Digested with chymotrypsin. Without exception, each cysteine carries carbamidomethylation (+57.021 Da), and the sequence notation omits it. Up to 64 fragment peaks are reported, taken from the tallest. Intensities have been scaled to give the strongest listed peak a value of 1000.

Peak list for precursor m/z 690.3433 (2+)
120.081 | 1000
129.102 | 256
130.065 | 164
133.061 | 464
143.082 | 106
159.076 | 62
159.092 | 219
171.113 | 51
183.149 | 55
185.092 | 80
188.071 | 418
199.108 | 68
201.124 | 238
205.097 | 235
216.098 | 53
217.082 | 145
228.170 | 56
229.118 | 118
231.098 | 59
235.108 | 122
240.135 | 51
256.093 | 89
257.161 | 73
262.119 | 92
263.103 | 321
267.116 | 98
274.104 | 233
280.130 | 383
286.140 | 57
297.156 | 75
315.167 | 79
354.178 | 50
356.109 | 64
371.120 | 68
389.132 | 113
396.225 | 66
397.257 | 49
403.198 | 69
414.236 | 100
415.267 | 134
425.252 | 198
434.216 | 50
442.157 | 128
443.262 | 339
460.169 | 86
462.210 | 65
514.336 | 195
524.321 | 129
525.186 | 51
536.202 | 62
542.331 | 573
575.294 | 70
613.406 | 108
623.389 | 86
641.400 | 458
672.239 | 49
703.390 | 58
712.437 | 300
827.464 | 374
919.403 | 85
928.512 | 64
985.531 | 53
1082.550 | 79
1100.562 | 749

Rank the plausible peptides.
KGASVVVADTGDFN (confidence 0.99)

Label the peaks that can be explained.
imm(F) at 120.081, y1 at 133.061, internal AS at 159.076, internal VA at 171.113, internal GAS at 216.098, internal DT at 217.082, b3-NH3 at 240.135, internal DTG-H2O at 256.093, b3 at 257.161, y2-H2O at 262.119, y2-NH3 at 263.103, internal DTG at 274.104, y2 at 280.130, internal VAD at 286.140, internal GASV at 315.167, internal DTGD at 389.132, b9++ at 414.236, a5 at 415.267, b5-H2O at 425.252, b5 at 443.262, a6 at 514.336, b6-H2O at 524.321, y5-NH3 at 536.202, b6 at 542.331, a7 at 613.406, b7-H2O at 623.389, b7 at 641.400, b8 at 712.437, b9 at 827.464, b10 at 928.512, b11 at 985.531, b12-H2O at 1082.550, b12 at 1100.562

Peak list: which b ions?
b3, b5, b6, b7, b8, b9, b10, b11 and b12.